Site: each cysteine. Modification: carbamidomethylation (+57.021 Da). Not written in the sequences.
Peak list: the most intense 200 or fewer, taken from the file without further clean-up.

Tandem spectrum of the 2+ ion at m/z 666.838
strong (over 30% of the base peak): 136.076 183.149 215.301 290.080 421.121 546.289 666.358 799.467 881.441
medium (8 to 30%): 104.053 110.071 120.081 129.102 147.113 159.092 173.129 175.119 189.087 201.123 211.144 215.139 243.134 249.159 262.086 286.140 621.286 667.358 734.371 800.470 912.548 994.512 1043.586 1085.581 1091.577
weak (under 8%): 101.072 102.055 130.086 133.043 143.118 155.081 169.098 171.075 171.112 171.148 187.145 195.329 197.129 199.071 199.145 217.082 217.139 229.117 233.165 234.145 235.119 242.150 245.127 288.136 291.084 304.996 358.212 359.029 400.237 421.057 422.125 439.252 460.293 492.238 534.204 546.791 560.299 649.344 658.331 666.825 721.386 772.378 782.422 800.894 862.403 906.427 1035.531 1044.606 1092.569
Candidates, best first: no confident match
Precursor neutral mass: 1331.661 Da

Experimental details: Proteins were digested with trypsin. Instrument used: Q Exactive HF-X. Fragmentation used: HCD.